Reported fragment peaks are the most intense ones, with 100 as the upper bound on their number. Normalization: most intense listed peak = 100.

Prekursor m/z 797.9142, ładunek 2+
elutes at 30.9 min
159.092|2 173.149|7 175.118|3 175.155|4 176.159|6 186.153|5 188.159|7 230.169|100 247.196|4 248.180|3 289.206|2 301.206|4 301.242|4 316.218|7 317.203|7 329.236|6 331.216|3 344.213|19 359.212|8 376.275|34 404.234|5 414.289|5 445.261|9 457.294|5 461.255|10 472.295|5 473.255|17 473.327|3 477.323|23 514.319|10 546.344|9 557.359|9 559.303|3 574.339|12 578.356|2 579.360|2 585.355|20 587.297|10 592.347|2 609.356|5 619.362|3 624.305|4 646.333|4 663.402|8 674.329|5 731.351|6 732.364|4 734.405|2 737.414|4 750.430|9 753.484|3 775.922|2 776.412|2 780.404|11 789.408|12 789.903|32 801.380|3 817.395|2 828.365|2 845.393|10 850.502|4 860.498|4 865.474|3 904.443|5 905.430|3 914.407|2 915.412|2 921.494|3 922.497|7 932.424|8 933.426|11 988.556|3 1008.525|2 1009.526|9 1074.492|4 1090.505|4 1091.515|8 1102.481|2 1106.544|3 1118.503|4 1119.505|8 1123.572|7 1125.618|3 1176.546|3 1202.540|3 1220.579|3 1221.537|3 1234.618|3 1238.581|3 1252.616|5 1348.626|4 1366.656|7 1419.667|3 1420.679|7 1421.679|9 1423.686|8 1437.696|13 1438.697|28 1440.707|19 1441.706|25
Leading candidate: [+229.1629]-NENSGNSWTK[+229.1629] (prob. 99%)
Modifications: a TMT 6/10/11-plex tag on the N-terminus and a TMT 6/10/11-plex tag on K10; Monoisotopic mass: 1593.8153 Da; Precursor mass error: -0.9 ppm; Bond coverage: 9 of 9; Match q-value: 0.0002; Taxon: Mus musculus; Neutral mass: 1593.814 Da; Stretches of unproven order: none
Assigned peaks: Imm-W (159.09), intact tag (230.17), a1 (316.22), b1 (344.21), y1 (376.28), a2 (445.26), y6^2+ (461.26), b2 (473.26), y2 (477.32), a3 (559.30), b3 (587.30), a4 (646.33), y3 (663.40), b4 (674.33), b5 (731.35), y4 (750.43), a6 (817.40), b6-NH3 (828.37), b6 (845.39), b7-H2O (914.41), b7-H2O isotope (915.41), y6 (921.49), b7 (932.42), y7 (1008.53), a8 (1090.51), b8 (1118.50)

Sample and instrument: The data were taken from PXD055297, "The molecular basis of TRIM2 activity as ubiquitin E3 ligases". The study's record names Homo sapiens and Mus musculus. Sample details: method: TMT isobaric labelling, high pH reversed-phase fractionation, nanoLC-MS/MS DDA; fraction: fraction 10. The protein sample was treated with trypsin for digestion. MS2 fragmentation method: HCD.